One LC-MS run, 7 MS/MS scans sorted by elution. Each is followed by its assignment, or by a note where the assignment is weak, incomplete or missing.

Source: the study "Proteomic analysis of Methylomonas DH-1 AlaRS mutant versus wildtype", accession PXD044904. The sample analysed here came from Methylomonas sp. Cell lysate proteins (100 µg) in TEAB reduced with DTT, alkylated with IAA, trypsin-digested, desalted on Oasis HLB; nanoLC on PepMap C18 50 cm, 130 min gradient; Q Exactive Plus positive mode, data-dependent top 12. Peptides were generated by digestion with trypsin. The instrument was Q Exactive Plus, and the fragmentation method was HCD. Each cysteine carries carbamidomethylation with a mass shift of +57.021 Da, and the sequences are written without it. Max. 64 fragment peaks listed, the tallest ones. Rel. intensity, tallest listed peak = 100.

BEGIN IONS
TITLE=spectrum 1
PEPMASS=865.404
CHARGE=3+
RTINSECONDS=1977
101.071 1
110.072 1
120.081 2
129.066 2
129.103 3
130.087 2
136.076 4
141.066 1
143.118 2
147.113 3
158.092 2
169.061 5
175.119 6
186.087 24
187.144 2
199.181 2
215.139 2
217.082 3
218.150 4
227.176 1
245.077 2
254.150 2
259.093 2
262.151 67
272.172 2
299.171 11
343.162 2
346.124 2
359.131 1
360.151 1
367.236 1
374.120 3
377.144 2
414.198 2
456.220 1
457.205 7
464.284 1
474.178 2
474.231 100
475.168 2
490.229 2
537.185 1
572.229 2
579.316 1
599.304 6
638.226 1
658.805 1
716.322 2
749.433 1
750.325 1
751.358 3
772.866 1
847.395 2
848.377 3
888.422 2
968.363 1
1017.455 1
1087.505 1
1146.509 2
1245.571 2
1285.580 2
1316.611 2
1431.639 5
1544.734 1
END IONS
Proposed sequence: GQLLTDEEYLN(deam)AVEEHGDDFVAK with an M+1 precursor [90%]
Matched peaks:
mz,ion
101.071,imm. Q
110.072,imm. H
120.081,imm. F
129.103,y1-H2O
130.087,y1-NH3
136.076,imm. Y
147.113,y1
158.092,a2
169.061,b2-NH3
186.087,b2
218.150,y2
299.171,b3
346.124,int. TDE
374.120,int. DEE
464.284,y4
475.168,int. TDEE
537.185,int. DEEY
579.316,y5
658.805,y12^2
716.322,y13^2
751.358,y7
772.866,y14^2
888.422,y8
1017.455,y9
1146.509,y10
1245.571,y11
1316.611,y12
1431.639,y13
1544.734,y14

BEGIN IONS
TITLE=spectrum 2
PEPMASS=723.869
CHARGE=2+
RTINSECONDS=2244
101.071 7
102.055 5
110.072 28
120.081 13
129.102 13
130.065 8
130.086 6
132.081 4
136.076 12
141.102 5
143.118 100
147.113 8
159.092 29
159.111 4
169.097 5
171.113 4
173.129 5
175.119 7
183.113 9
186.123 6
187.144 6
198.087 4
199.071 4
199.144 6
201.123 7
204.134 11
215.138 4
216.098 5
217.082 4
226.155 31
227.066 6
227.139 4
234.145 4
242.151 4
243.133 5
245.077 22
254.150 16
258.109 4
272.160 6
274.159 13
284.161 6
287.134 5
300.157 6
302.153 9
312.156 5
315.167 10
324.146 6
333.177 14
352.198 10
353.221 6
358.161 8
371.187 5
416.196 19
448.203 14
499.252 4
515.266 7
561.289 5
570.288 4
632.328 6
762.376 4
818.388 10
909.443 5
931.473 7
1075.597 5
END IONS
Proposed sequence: TIHWFDLNWSK [60%]; or something unlisted [40%]
Matched peaks:
mz,ion
110.072,imm. H
120.081,imm. F
129.102,y1-H2O
130.086,y1-NH3
147.113,y1
159.092,imm. W
187.144,a2
215.138,b2
234.145,y2
352.198,b3
762.376,y6
909.443,y7

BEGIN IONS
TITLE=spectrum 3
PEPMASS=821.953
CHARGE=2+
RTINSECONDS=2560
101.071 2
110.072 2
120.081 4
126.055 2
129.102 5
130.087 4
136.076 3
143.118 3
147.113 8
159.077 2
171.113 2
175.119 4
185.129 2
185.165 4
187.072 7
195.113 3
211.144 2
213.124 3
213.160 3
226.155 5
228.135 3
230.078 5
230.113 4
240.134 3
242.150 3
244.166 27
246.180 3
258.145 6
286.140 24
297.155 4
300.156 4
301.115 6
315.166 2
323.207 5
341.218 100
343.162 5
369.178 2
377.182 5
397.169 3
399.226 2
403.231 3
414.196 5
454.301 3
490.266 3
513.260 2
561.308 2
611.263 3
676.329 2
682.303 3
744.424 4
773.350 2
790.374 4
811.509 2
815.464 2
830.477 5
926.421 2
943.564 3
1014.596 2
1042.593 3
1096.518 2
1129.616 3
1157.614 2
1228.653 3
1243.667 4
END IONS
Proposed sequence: ADVLNDAITQFIPPK with an M+1 precursor [90%]
Matched peaks:
mz,ion
101.071,imm. Q
120.081,imm. F
129.102,y1-H2O
130.087,y1-NH3
147.113,y1
159.077,a2
185.129,int. AI
185.165,int. VL-CO
187.072,b2
195.113,int. PP
211.144,int. IP
213.160,int. VL
226.155,y2-H2O
228.135,int. LN
230.078,int. ND
230.113,int. TQ
244.166,y2
258.145,a3
286.140,b3
300.156,int. DAI
301.115,int. NDA
323.207,y3-H2O
341.218,y3
343.162,int. LND
377.182,int. TQF
399.226,b4
414.196,int. LNDA
454.301,y4
490.266,int. ITQF
611.263,b6-NH3
682.303,b7-NH3
830.477,y7
943.564,y8
1014.596,y9
1129.616,y10
1243.667,y11

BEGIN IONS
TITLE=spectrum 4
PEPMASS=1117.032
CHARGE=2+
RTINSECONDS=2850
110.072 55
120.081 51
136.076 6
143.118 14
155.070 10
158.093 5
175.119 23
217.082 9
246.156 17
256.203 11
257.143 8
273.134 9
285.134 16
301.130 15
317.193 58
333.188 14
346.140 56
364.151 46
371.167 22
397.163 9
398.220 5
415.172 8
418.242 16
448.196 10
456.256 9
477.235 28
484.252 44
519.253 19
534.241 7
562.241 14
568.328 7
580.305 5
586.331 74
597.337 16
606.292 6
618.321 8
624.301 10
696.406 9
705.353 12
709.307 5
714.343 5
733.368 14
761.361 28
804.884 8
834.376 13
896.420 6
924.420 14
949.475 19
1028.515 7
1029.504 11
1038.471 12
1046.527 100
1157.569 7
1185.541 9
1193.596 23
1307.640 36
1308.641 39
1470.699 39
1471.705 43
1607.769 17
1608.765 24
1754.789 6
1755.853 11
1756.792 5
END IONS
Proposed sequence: DTFLFHYNFPPFSVGETGR with an M+2 precursor [99%]
Matched peaks:
mz,ion
110.072,imm. H
120.081,imm. F
136.076,imm. Y
158.093,y1-NH3
175.119,y1
217.082,b2
273.134,int. HY-CO
285.134,int. FH
301.130,int. HY
333.188,y3
346.140,b3-H2O
364.151,b3
398.220,int. LFH
415.172,int. HYN
448.196,int. FHY
477.235,b4
519.253,y5
562.241,int. FHYN
606.292,b5-H2O
618.321,y6
624.301,b5
705.353,y7
733.368,a6
761.361,b6
924.420,b7
949.475,y9
1028.515,y10-H2O
1029.504,y10-NH3
1038.471,b8
1046.527,y10
1185.541,b9
1193.596,y11
1307.640,y12
1308.641,y12 iso1
1470.699,y13
1471.705,y13 iso1
1607.769,y14
1608.765,y14 iso1

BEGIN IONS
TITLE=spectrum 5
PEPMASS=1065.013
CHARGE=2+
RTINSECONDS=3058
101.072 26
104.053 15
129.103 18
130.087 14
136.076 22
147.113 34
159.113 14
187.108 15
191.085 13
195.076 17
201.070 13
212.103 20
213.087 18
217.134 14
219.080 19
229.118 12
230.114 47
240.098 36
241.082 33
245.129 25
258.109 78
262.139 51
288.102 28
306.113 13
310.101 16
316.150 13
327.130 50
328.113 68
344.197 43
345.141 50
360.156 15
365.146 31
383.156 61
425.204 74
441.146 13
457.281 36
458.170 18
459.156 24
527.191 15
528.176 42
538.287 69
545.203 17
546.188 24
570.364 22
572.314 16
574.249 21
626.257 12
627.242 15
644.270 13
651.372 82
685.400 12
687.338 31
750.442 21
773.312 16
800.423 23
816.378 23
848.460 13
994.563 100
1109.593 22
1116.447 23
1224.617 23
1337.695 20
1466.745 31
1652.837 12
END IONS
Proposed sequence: QESMSVELDDPFVLLYDK with an M+1 precursor [99%]
Matched peaks:
mz,ion
101.072,a1
104.053,imm. M
129.103,y1-H2O
130.087,y1-NH3
136.076,imm. Y
147.113,y1
159.113,int. SV-CO
187.108,int. SV
191.085,int. SM-CO
201.070,int. SM-H2O
213.087,int. DP
217.134,int. PF-CO
219.080,int. SM
229.118,int. VE
230.114,a2
240.098,b2-H2O
241.082,b2-NH3
245.129,int. PF
258.109,b2
262.139,y2
288.102,int. SMS-H2O
306.113,int. SMS
316.150,int. SVE
327.130,b3-H2O
328.113,b3-NH3
344.197,int. PFV
345.141,b3
360.156,int. DPF
425.204,y3
457.281,int. PFVL
458.170,b4-H2O
459.156,b4-NH3
538.287,y4
545.203,b5-H2O
546.188,b5-NH3
570.364,int. PFVLL
644.270,b6-H2O
651.372,y5
750.442,y6
773.312,b7-H2O
994.563,y8
1109.593,y9
1116.447,b10-H2O
1224.617,y10
1337.695,y11
1466.745,y12
1652.837,y14

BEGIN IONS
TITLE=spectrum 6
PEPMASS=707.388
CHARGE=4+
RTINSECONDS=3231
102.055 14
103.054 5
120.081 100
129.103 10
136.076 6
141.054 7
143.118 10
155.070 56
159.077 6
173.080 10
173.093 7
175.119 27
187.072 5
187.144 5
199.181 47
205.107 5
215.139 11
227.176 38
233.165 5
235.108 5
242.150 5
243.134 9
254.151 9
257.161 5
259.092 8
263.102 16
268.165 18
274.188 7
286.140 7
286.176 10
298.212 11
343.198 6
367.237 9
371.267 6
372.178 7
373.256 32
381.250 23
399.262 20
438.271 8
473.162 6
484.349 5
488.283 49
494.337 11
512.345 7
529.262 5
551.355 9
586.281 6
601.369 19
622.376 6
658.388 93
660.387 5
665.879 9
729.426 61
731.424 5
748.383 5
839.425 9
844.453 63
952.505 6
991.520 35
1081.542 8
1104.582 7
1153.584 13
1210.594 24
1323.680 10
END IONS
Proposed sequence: ILATLGPSTDKPGVLEELFDAGIDVVR with an M+1 precursor [99%]
Matched peaks:
mz,ion
102.055,imm. E
120.081,imm. F
159.077,int. DA-CO
173.093,int. AT
175.119,y1
187.072,int. DA
187.144,int. TL-CO
199.181,a2
215.139,int. TL
227.176,b2
235.108,int. FD-CO
242.150,int. AGI
243.134,int. LE
254.151,int. PGV
257.161,y2-NH3
259.092,int. EE
263.102,int. FD
268.165,int. LGP
274.188,y2
286.140,int. PST
286.176,int. LAT
298.212,b3
343.198,int. ATLG
367.237,int. PGVL
371.267,a4
372.178,int. LEE
373.256,y3
381.250,b4-H2O
399.262,b4
484.349,a5
488.283,y4
494.337,b5-H2O
512.345,b5
529.262,int. PSTDK
551.355,b6-H2O
601.369,y5
658.388,y6
729.426,y7
844.453,y8
991.520,y9
1104.582,b22-NH3^2

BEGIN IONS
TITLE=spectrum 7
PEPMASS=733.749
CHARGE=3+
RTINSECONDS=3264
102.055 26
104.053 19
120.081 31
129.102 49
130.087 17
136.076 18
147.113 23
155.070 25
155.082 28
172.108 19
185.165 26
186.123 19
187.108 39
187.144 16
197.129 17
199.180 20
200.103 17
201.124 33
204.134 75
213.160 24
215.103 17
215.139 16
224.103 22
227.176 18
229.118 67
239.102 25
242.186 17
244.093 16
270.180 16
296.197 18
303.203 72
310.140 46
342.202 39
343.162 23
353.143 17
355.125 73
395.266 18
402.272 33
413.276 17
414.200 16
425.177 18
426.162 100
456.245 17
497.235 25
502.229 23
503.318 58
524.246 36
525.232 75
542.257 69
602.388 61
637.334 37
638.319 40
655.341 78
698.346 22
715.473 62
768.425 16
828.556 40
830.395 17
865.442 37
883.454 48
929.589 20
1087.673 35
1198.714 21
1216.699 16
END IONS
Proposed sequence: QAN(deam)GAVIIDVEGTTLLVTVVGK with an M+1 precursor [90%]
Matched peaks:
mz,ion
102.055,imm. E
129.102,y1-H2O
130.087,y1-NH3
147.113,y1
172.108,a2
185.165,int. VI-CO
186.123,y2-H2O
187.108,y2-NH3
187.144,int. TL-CO
197.129,int. TL-H2O
199.180,int. II-CO
200.103,b2
201.124,int. VT
204.134,y2
213.160,int. VI
215.103,int. DV
215.139,int. TL
227.176,int. II
229.118,int. ID
244.093,int. AN(deam)G
303.203,y3
342.202,int. IID
343.162,int. N(deam)GAV
355.125,b4-NH3
402.272,y4
413.276,int. LVTV
425.177,b5-H2O
426.162,b5-NH3
503.318,y5
524.246,b6-H2O
525.232,b6-NH3
542.257,b6
602.388,y6
637.334,b7-H2O
638.319,b7-NH3
655.341,b7
715.473,y7
768.425,b8
828.556,y8
865.442,b9-H2O
883.454,b9
1087.673,y11
1198.714,y12-H2O